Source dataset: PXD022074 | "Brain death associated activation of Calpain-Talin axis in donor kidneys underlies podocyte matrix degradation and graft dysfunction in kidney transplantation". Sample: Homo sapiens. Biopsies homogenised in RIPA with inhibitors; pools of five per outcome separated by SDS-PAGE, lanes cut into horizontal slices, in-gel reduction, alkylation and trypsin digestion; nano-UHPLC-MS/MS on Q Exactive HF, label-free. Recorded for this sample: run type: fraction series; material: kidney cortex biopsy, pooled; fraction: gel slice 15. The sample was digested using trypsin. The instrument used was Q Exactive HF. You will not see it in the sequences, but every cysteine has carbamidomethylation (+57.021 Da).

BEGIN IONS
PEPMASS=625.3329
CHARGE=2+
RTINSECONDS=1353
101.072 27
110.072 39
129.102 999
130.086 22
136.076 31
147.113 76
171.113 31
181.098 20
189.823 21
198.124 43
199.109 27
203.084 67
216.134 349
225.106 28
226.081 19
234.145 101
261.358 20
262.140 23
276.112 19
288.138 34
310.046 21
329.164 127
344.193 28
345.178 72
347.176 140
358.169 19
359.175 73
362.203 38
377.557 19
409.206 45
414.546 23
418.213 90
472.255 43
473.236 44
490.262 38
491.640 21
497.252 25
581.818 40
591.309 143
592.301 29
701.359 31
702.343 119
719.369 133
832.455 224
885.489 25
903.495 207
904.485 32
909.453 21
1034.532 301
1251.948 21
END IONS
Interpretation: SKMAIQTQQSK (0.99)
Elemental formula: C51H92N16O18S
Calculated mass: 1248.6496 Da
Precursor error: +1.3 ppm
Intensity explained: 85%
Cleavages seen: 10 of 10
Protein's organism: Homo sapiens
Order not fixed by the main ion series: none
Identified fragments: 147.113 y1 +K; 234.145 y2 +S; 362.203 y3 +Q; 490.262 y4 +Q; 591.309 y5 +T; 719.369 y6 +Q; 832.455 y7 +I; 903.495 y8 +A; 1034.532 y9 +M; 581.818 y10++ +K; 216.134 b2 +SK; 347.176 b3 +M; 418.213 b4 +A; 129.102 y1-H2O; 130.086 y1-NH3; 344.193 y3-H2O; 345.178 y3-NH3; 472.255 y4-H2O; 473.236 y4-NH3; 701.359 y6-H2O; 702.343 y6-NH3; 885.489 y8-H2O; 198.124 b2-H2O; 199.109 b2-NH3; 329.164 b3-H2O; 203.084 int MA; 101.072 Imm-Q